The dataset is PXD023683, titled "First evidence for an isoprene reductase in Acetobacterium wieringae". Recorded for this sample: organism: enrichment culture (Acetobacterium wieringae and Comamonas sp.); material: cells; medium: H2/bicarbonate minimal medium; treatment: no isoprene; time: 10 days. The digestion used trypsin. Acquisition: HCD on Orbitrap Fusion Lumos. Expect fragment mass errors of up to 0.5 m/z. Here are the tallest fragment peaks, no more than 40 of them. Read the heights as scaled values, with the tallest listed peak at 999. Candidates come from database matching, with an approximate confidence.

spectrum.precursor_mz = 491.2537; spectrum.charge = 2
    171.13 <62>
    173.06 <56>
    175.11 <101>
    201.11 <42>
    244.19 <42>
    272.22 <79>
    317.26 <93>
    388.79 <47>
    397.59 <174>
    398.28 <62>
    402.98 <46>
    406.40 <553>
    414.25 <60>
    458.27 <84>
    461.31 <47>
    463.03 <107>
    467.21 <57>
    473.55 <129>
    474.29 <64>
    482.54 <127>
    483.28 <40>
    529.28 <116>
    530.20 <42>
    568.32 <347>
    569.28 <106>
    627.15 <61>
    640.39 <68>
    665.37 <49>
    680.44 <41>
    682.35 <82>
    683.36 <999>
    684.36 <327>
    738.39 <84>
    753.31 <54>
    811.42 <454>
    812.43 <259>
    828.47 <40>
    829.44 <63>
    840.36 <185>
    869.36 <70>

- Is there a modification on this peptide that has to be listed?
  None to report.

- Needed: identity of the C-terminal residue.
  R = arginine.

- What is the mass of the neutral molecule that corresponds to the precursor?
  M = (m/z − 1.00728) × 2 = 980.493 Da.

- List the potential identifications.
  GLKDTYER
Probability correct: 0.99
Other contenders: none found

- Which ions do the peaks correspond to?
  175.11	y1 +R
467.21	y3 +YE
568.32	y4 +T
683.36	y5 +D
811.42	y6 +K
406.40	y6 2+
463.03	y7 2+ +L
171.13	b2 +GL
414.25	b4 +KD
665.37	y5-H2O
482.54	p-H2O 2+
569.28	y4 13C
684.36	y5 13C
812.43	y6 13C